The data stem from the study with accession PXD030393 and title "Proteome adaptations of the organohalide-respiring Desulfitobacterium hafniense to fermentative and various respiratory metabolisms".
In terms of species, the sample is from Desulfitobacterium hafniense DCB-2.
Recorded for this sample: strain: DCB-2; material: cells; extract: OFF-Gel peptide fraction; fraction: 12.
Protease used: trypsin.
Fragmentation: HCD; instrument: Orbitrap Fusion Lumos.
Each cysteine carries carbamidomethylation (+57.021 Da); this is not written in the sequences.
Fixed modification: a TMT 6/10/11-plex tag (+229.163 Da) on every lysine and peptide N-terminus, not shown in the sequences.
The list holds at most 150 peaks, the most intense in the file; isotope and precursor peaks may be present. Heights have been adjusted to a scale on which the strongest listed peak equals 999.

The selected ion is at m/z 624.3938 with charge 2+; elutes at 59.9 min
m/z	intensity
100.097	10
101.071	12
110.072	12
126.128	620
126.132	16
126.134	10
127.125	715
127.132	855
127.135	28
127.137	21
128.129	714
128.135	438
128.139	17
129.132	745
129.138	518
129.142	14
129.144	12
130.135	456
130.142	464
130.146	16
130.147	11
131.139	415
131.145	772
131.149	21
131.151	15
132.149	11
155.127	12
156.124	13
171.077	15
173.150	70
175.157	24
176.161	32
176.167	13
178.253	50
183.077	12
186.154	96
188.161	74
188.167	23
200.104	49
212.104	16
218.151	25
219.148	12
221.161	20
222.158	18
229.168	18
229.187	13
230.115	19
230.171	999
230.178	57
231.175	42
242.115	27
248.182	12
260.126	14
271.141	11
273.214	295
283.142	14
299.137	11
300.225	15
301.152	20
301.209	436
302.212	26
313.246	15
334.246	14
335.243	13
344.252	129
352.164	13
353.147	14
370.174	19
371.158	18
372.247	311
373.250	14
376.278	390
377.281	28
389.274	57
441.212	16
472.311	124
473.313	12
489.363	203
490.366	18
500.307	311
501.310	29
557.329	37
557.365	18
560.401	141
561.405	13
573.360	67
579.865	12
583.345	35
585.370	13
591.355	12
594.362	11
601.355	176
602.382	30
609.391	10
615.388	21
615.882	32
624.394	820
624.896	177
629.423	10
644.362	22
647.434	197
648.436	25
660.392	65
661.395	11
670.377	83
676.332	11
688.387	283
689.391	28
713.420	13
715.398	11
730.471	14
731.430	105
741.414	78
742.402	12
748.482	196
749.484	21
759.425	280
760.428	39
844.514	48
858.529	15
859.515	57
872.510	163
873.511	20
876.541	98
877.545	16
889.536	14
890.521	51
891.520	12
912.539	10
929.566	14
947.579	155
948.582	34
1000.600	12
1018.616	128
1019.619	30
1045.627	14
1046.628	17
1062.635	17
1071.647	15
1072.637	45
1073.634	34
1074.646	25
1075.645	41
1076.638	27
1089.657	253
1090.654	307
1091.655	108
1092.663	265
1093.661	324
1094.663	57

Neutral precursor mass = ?
Mass (neutral) 1246.773 Da, computed as (m/z − 1.00728) × 2.

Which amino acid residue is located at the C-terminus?
K (lysine).

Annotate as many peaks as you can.
  101.071 imm. Q
  126.128 reporter
  126.132 reporter
  126.134 reporter
  127.125 reporter
  127.132 reporter
  127.135 reporter
  127.137 reporter
  128.129 reporter
  128.135 reporter
  128.139 reporter
  129.132 reporter
  129.138 reporter
  129.142 reporter
  129.144 reporter
  130.135 reporter
  130.142 reporter
  130.146 reporter
  130.147 reporter
  131.139 reporter
  131.145 reporter
  131.149 reporter
  131.151 reporter
  132.149 reporter 13C
  200.104 AQ internal
  212.104 QT-H2O internal
  230.115 QT internal
  230.171 whole tag
  231.175 whole tag 13C
  242.115 TSA-H2O internal
  260.126 TSA internal
  273.214 a_1
  283.142 AQT-H2O internal
  301.152 AQT internal
  301.209 b_1
  302.212 b_1 13C
  344.252 a_2
  372.247 b_2
  373.250 b_2 13C
  376.278 y_1
  377.281 y_1 13C
  472.311 a_3
  473.313 a_3 13C
  489.363 y_2
  490.366 y_2 13C
  500.307 b_3
  501.310 b_3 13C
  560.401 y_3
  561.405 y_3 13C
  573.360 a_4
  583.345 b_4-H2O
  601.355 b_4
  615.388 precursor-H2O²⁺
  615.882 precursor-NH3²⁺
  624.394 precursor²⁺
  624.896 precursor²⁺ 13C
  629.423 y_4-H2O
  647.434 y_4
  648.436 y_4 13C
  660.392 a_5
  661.395 a_5 13C
  670.377 b_5-H2O
  688.387 b_5
  689.391 b_5 13C
  730.471 y_5-H2O
  731.430 a_6
  741.414 b_6-H2O
  742.402 b_6-NH3
  748.482 y_5
  749.484 y_5 13C
  759.425 b_6
  760.428 b_6 13C
  844.514 a_7
  858.529 y_6-H2O
  859.515 y_6-NH3
  872.510 b_7
  873.511 b_7 13C
  876.541 y_6
  877.545 y_6 13C
  929.566 y_7-H2O
  947.579 y_7
  948.582 y_7 13C

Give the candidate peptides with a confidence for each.
#1 AAQTSALK [high]